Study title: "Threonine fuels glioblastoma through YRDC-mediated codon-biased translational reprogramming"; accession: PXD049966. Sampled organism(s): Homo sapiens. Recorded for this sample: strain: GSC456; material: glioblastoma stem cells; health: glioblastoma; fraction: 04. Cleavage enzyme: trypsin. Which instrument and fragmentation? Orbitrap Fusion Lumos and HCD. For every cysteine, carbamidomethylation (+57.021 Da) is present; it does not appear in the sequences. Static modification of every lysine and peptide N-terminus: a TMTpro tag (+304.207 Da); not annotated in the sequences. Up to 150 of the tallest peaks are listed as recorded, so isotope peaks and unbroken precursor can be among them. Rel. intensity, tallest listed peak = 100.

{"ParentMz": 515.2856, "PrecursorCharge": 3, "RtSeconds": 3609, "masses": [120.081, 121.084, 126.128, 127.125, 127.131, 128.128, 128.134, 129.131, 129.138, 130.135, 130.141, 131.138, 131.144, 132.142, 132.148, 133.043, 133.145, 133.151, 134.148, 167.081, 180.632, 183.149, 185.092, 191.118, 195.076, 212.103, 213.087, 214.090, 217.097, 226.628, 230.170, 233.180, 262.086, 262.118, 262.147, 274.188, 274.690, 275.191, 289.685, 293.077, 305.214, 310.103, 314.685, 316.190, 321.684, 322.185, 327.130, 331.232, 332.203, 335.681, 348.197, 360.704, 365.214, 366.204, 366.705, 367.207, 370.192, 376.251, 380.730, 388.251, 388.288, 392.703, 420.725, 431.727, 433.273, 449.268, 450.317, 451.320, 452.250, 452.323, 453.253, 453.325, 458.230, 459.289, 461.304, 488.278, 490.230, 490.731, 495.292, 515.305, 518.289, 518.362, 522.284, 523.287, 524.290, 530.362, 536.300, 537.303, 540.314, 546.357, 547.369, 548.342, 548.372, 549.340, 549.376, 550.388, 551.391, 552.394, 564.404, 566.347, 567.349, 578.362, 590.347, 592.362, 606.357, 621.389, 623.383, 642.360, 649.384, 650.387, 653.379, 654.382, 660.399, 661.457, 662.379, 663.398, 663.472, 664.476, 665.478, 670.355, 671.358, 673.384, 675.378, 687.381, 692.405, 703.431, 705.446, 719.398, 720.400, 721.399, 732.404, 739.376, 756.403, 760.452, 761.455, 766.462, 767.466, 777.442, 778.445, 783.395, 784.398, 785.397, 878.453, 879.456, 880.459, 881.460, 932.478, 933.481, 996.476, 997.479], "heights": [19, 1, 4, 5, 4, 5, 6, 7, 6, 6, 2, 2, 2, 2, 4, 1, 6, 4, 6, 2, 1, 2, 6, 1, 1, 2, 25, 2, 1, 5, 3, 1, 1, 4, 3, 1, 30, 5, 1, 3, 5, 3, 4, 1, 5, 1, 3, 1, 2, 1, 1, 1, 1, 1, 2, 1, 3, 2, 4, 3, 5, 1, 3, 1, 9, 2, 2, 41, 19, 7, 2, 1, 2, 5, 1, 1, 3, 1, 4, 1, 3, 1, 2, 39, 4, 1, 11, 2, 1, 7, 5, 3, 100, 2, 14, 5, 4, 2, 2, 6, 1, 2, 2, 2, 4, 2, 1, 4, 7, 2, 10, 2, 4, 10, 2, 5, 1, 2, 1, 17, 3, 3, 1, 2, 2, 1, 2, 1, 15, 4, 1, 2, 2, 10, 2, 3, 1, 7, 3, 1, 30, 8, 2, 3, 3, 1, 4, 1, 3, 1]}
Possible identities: {"M(ox)AFNPDPK": 0.99}
PTMs: oxidation on M1
Chemical formula: C57[13C]14H112N12[15N]4O19S
Error: -0.8 ppm
Matched intensity: 69%
Bonds covered: 7 of 7
Protein match: Carnitine O-palmitoyltransferase 2, mitochondrial (CPT2, P23786)
Position in protein: 135-142
Stretches of unproven order: none
Marked peaks:
imm F: 120.081
imm F isotope: 121.084
reporter: 126.128
reporter: 127.125
reporter: 127.131
reporter: 128.128
reporter: 128.134
reporter: 129.131
reporter: 129.138
reporter: 130.135
reporter: 130.141
reporter: 131.138
reporter: 131.144
reporter: 132.142
reporter: 132.148
reporter: 133.145
reporter: 133.151
reporter: 134.148
int PD-CO: 185.092
int NP: 212.103
int PD: 213.087
int PD isotope: 214.090
int FN: 262.118
y2 2+: 274.690
y2 2+ isotope: 275.191
cleaved tag: 305.214
int NPD: 327.130
y3 2+: 332.203
y4 2+: 380.730
y1: 451.320
b1: 452.250
y1 isotope: 452.323
b1 isotope: 453.253
y1 2nd isotope: 453.325
b2-CH4SO: 459.289
a2: 495.292
b2: 523.287
b2 isotope: 524.290
y2-H2O: 530.362
y2: 548.372
y2 isotope: 549.376
b3-CH4SO: 606.357
a3: 642.360
y3: 663.398
b3: 670.355
b3 isotope: 671.358
b4-CH4SO: 720.400
b4-CH4SO isotope: 721.399
a4: 756.403
y4: 760.452
y4 isotope: 761.455
b4: 784.398
b4 isotope: 785.397
b6-CH4SO: 932.478
b6-CH4SO isotope: 933.481
b6: 996.476
b6 isotope: 997.479